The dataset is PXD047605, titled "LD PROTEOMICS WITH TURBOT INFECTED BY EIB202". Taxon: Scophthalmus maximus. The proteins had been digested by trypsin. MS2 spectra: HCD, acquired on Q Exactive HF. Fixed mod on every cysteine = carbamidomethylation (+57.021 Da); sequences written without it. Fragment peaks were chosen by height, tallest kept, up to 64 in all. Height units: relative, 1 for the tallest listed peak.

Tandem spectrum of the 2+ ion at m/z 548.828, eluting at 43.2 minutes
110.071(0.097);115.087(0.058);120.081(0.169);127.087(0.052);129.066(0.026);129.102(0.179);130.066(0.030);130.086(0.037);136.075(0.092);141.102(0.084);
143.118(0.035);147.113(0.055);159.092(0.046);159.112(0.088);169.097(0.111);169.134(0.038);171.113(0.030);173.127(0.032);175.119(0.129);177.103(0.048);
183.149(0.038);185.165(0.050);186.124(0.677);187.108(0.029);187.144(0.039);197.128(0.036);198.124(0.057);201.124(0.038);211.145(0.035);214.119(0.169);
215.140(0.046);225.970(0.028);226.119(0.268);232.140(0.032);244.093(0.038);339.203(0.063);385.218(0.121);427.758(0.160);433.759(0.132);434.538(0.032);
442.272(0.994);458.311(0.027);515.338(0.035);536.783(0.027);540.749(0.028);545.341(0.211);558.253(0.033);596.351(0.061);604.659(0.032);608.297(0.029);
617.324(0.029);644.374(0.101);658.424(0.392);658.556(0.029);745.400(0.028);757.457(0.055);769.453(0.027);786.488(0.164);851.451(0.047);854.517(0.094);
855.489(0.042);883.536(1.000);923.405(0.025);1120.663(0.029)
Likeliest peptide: NVPQLSLIGR
Match probability: 0.99
Runners-up: none
Modifications: none
Formula: C48H85N15O14
Matched intensity: 64%
Bond coverage: 7 of 9
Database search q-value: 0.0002
Stretches of unproven order: N1-V2
Assignments: internal-IG-CO (143.118), internal-VP-CO (169.134), internal-IG (171.113), internal-LS-CO (173.127), y1 (175.119), a2 (186.124), internal-VP (197.128), internal-PQ-CO (198.124), internal-LS (201.124), b2 (214.119), internal-PQ (226.119), y2 (232.140), internal-PQL (339.203), y8-NH3²⁺ (433.759), y8²⁺ (442.272), y4 (458.311), y5 (545.341), y6 (658.424), y7-NH3 (769.453), y7 (786.488), y8 (883.536)